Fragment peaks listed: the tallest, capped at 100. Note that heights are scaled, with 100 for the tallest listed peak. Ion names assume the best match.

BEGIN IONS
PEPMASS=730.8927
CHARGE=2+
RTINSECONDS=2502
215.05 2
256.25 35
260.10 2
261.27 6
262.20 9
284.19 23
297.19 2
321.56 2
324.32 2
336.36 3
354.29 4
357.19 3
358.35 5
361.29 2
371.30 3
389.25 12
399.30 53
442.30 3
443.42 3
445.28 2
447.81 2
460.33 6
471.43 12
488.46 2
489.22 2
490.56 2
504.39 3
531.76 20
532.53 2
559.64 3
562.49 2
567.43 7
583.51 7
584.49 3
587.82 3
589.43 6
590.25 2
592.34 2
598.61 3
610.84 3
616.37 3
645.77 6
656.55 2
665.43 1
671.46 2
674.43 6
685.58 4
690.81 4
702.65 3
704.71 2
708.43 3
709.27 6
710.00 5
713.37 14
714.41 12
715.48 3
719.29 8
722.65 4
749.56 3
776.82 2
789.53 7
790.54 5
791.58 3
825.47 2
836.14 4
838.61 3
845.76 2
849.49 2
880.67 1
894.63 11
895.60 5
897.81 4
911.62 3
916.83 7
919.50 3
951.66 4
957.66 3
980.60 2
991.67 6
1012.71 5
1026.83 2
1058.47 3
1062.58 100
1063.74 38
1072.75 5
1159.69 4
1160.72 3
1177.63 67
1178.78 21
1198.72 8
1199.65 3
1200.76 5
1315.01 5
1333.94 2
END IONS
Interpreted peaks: 256.25 is a2, 261.27 is y3, 284.19 is b2, 389.25 is y4, 399.30 is b3, 504.39 is y5, 531.76 is y10^2+, 567.43 is b5, 713.37 is y7-H2O or b6-NH3, 894.63 is y8, 895.60 is y8 isotope, 957.66 is b8, 1062.58 is y10, 1063.74 is y10 isotope, 1159.69 is y11-H2O, 1177.63 is y11, 1178.78 is y11 isotope, 1200.76 is b10
Top hit: [Carbamidomethyl]-ILDPAYQVDKGGK (prob. 70%)
Precursor neutral mass: 1459.771 Da

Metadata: This sample is of Mus musculus origin. Proteomic study of mouse soleus muscle under altered gravity (spaceflight, hypergravity and hindlimb unloading) to find gravity-responsive proteins linked to muscle and bone loss. Muscles from male C57BL/6J mice were analysed against matched controls, and soluble and insoluble protein fractions appear to have been measured separately. The sample was digested using trypsin. The instrument in this experiment was LTQ Orbitrap Elite; ions were fragmented by CID. The fragment scans are low resolution (about ±0.5 m/z).